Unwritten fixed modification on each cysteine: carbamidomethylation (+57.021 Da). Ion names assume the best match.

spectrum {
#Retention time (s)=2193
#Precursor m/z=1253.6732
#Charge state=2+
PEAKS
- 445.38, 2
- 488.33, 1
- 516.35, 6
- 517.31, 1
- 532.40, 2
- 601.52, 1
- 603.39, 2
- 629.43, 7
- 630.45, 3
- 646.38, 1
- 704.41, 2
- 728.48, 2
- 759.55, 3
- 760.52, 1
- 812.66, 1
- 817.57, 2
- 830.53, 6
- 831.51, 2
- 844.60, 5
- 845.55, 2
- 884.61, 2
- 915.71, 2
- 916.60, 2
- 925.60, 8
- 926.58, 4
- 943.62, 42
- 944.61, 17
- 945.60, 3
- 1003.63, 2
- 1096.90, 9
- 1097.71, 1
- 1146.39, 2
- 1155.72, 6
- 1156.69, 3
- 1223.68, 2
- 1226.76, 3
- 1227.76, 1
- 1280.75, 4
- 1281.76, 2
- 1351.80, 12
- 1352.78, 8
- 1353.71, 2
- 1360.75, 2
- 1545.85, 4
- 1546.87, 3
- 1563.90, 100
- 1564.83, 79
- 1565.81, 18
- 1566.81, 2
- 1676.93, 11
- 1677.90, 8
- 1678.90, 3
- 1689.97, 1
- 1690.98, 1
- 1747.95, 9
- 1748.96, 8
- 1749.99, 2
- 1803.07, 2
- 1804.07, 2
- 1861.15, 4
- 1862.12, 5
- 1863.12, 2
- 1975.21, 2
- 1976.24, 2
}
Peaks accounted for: [(532.40, "y5"), (603.39, "y6 +A"), (704.41, "y7 +T"), (817.57, "y8 +L"), (1003.63, "y10 +SV"), (1223.68, "y12 +GY"), (1280.75, "y13 +G"), (1351.80, "y14 +A"), (1563.90, "y16 +PD"), (1676.93, "y17 +I"), (1747.95, "y18 +A"), (1861.15, "y19 +L"), (1096.90, "y22 2+ +PAY"), (759.55, "b7"), (830.53, "b8 +A"), (943.62, "b9 +I"), (1155.72, "b11 +PD"), (1226.76, "b12 +A"), (1689.97, "b17"), (1803.07, "b18 +L"), (1545.85, "y16-H2O"), (629.43, "b6-NH3"), (925.60, "b9-H2O"), (630.45, "b6-NH3 isotope"), (760.52, "b7 isotope"), (831.51, "b8 isotope"), (944.61, "b9 isotope"), (1156.69, "b11 isotope"), (1227.76, "b12 isotope"), (1281.76, "y13 isotope"), (1352.78, "y14 isotope"), (1564.83, "y16 isotope"), (1677.90, "y17 isotope"), (1690.98, "b17 isotope"), (1748.96, "y18 isotope"), (1804.07, "b18 isotope"), (1862.12, "y19 isotope")]
Top hit: SKVPAYLAIPDAGGYSVLTAWAAGK (99%)
Formula: C117H180N28O33
Backbone bonds with an ion: 13 of 24
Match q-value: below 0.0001
Residues whose order the peaks leave open: S1-V3, P4-Y6, P10-D11, G14-Y15, S16-V17, W21-K25

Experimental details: The sample under study is from Eubacterium limosum. Sample details: strain: ATCC 8486; material: cells; medium: defined medium with 50 mM proline betaine; treatment: growth substrate proline betaine. The digesting enzyme was trypsin. Spectra from Orbitrap Fusion. Fragment masses are of low resolution, good to about 0.5 m/z.